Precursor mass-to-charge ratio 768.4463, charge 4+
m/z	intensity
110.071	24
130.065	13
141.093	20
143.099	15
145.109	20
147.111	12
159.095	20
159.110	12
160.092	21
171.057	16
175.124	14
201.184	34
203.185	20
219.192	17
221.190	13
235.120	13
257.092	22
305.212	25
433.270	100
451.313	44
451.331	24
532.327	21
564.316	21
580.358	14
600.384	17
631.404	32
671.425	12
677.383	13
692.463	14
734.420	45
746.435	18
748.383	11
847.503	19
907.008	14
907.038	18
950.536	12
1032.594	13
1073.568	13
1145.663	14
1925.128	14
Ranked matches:
1. [+304.2054]-QMLGLQGLLPPK[+304.2054]IETQDIQALR: probable
Error: -8.9 ppm
Matched intensity: 36%
From protein: NAD-dependent malic enzyme, mitochondrial (Me2, Q99KE1)
Protein positions: 46-67
Organism: Mus musculus
Annotated peaks: 305.21 (cleaved tag), 433.27 (b1), 564.32 (b2), 600.38 (y5), 677.38 (b3), 734.42 (b4), 847.50 (b5), 907.04 (y13 2+), 1032.59 (b7), 1073.57 (y9), 1145.66 (b8)

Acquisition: The sample was prepared from Mus musculus. Digestion enzyme: trypsin. Instrument | TripleTOF 5600.